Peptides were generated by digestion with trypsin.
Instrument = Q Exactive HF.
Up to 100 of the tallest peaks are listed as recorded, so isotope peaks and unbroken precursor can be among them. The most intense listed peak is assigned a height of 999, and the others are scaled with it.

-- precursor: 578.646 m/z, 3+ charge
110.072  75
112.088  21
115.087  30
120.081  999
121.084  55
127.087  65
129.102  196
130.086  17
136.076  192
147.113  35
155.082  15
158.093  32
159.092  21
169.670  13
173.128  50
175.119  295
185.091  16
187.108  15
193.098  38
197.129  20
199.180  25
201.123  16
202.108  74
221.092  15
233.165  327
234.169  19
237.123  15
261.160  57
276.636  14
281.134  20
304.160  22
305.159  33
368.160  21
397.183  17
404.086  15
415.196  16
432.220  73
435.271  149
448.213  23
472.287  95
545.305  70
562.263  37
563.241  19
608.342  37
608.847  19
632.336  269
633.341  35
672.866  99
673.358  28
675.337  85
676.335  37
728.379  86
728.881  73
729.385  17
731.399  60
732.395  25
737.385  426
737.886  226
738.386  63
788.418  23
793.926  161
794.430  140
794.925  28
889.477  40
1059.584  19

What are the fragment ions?
175.12 y1 +R, 304.16 y2 +E, 432.22 y3 +Q, 545.31 y4 +L, 632.34 y5 +S, 731.40 y6 +V, 889.48 y8 +GT, 1059.58 y10 +GL, 608.34 y11 2+ +R, 672.87 y12 2+ +E, 737.39 y13 2+ +E, 793.93 y14 2+ +L, 261.16 b2 +FL, 675.34 b5 +EER, 158.09 y1-NH3, 415.20 y3-NH3, 728.38 y13-H2O 2+, 233.17 a2, 173.13 internal TV-CO, 187.11 internal VS, 201.12 internal TV, 112.09 imm(R-NH3), 120.08 imm(F), 121.08 imm(F) isotope, 234.17 a2 isotope, 608.85 y11 2+ isotope, 633.34 y5 isotope, 676.34 b5 isotope, 728.88 y13-H2O 2+ isotope, 729.39 y13-H2O 2+ 2nd isotope, 737.89 y13 2+ isotope, 738.39 y13 2+ 2nd isotope, 794.43 y14 2+ isotope, 794.93 y14 2+ 2nd isotope

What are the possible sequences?
FLEERGLGTVSLQER 99%